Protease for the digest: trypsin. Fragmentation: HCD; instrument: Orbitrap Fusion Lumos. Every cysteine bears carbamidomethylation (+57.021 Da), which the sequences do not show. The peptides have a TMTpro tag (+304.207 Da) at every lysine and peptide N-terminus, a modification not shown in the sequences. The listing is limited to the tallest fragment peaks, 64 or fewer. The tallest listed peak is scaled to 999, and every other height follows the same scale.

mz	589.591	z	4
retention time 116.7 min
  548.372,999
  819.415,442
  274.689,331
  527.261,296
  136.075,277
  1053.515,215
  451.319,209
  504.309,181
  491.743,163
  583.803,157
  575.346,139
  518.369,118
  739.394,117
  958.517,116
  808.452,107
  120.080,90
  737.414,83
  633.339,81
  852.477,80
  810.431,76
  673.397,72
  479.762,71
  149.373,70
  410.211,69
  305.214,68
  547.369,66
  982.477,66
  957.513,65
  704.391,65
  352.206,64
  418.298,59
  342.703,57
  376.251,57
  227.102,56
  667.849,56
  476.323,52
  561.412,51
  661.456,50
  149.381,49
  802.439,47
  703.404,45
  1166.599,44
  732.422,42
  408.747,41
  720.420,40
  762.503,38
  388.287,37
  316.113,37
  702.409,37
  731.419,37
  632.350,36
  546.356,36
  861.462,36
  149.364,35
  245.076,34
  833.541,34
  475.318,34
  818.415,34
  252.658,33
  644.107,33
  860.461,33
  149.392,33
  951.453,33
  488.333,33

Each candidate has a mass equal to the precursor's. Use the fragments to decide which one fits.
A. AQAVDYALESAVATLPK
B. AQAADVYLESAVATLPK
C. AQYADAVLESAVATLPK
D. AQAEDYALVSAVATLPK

Answer: D
Matches (b and y ions) = 9 for A, 9 for B, 8 for C and 14 for D.

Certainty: 99%
Assignments:
* 451.319 = y1
* 548.372 = y2
* 274.689 = y2++
* 661.456 = y3
* 762.503 = y4
* 833.541 = y5
* 376.251 = b1
* 504.309 = b2
* 575.346 = b3
* 704.391 = b4
* 819.415 = b5
* 982.477 = b6
* 1053.515 = b7
* 1166.599 = b8
* 245.076 = int. ED
* 316.113 = int. AED
* 136.075 = imm. Y
* 305.214 = cleaved tag